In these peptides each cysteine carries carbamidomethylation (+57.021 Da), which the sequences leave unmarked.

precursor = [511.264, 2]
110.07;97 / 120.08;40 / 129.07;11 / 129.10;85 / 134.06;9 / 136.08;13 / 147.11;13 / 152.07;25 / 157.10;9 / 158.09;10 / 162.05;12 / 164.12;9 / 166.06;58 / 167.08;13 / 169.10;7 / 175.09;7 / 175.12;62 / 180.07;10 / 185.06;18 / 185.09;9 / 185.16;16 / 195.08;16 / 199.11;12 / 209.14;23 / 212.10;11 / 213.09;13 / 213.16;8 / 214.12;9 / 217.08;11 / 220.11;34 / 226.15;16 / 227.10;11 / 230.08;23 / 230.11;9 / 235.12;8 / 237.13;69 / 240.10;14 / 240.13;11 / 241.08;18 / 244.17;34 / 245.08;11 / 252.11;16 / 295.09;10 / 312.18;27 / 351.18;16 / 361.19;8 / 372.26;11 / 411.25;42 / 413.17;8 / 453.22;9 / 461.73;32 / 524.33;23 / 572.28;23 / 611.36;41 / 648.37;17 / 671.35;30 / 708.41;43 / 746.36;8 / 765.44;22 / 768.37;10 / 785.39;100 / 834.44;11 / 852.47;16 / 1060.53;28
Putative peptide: VHNVFYSR, probability 99%
Matched intensity: 38%
Cleavages seen: 5 of 7
Measured neutral mass: 1020.513 Da
Matched peaks: {"immonium H": 110.07, "immonium F": 120.08, "immonium Y": 136.08, "y1-NH3": 158.09, "y1": 175.12, "a2": 209.14, "b2": 237.13, "b3": 351.18, "internal NVF": 361.19, "y7-NH3^2+": 453.22, "y7^2+": 461.73, "y4": 572.28, "y5": 671.35, "y6-NH3": 768.37, "y6": 785.39}

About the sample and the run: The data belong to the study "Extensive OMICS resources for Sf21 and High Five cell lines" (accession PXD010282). The study's record names Spodoptera frugiperda and Trichoplusia ni. Sample conditions: strain: Sf21; material: cells; extract: tryptic peptides, high pH reversed-phase prefractionated; method: MaxQuant Andromeda peak list, HCD FTMS. The digesting enzyme was trypsin. Processing: isotope clusters collapsed and converted to charge 1; other peaks left as measured.